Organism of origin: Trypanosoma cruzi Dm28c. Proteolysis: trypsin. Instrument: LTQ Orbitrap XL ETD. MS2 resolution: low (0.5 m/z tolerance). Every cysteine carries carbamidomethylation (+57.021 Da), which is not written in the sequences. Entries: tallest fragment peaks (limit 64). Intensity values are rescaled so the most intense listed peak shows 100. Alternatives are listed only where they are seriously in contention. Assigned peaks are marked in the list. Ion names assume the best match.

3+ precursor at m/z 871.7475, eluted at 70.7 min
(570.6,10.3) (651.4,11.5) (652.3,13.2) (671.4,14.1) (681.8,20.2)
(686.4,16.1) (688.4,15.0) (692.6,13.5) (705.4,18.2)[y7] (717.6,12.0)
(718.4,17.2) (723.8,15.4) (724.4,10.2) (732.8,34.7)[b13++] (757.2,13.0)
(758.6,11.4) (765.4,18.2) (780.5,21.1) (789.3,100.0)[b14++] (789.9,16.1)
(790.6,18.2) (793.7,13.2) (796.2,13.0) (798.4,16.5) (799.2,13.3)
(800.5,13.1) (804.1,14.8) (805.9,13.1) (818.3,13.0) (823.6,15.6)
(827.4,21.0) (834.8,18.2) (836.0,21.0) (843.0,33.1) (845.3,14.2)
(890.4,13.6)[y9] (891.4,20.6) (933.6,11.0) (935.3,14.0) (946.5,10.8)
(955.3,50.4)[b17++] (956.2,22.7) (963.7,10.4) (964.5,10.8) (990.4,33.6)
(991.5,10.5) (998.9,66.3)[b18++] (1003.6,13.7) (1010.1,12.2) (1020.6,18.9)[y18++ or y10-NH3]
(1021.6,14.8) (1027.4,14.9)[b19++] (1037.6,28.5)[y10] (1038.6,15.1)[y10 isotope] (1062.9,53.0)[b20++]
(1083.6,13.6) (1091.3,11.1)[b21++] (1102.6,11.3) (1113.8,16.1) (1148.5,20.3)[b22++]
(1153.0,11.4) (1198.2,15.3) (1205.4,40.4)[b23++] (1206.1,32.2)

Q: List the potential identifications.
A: AGPYGQIFRPDNFIFGQSGAGNNW
Match probability: 99%
Next best: none

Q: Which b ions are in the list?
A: b13, b14, b17, b18, b19, b20, b21, b22 and b23.